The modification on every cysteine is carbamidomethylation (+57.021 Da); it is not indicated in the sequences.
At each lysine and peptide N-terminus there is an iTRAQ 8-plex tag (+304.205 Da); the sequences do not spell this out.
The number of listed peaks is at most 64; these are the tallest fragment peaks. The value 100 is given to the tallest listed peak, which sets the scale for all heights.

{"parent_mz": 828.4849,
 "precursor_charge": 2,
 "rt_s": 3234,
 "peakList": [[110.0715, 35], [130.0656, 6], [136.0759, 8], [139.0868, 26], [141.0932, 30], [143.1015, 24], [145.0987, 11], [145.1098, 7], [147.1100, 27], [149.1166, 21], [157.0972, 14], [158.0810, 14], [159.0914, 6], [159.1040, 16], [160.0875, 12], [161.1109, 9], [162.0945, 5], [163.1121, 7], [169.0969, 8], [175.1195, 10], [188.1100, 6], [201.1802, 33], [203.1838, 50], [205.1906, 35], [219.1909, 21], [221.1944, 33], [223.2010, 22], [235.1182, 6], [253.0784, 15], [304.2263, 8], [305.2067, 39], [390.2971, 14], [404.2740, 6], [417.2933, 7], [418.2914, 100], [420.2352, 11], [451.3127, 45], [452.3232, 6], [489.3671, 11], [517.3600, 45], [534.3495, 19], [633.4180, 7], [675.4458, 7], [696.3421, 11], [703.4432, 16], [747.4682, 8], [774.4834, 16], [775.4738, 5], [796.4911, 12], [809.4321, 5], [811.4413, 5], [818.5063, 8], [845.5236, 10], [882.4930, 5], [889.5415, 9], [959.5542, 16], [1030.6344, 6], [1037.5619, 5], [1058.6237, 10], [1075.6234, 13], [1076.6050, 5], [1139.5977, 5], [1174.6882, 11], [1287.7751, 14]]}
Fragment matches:
451.3127 y1 +K
882.4930 y5
1139.5977 y7 +WA
418.2914 b1 +L
517.3600 b2 +V
703.4432 b3 +W
774.4834 b4 +A
845.5236 b5 +A
959.5542 b6 +N
1058.6237 b7 +V
534.3495 y2-CH4SO
633.4180 y3-CH4SO
390.2971 a1
489.3671 a2
675.4458 a3
796.4911 precursor-CH4SO++
159.0914 immonium W
Potential peptides:
1. LVWAANVM[+15.9949]K (prob. 0.99)
Elemental formula: C62[13C]14H126N18[15N]2O18S
Precursor error: -8.3 ppm
Backbone bonds with an ion: 8 of 8
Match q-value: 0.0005
Measured neutral mass: 1654.955 Da
Residues whose order the peaks leave open: none

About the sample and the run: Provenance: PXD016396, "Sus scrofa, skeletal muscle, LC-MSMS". Species: Sus scrofa domesticus. The sample: run type: fraction series; strain: Duroc x Landrace x Large White crossbred; material: longissimus dorsi skeletal muscle; multiplexed diets: control (1.31% lysine), lysine deficiency (0.83% lysine), lysine rescue, pooled reference; fraction: 10. The digesting enzyme was trypsin. Fragmentation was carried out by HCD, with Orbitrap Fusion as the instrument.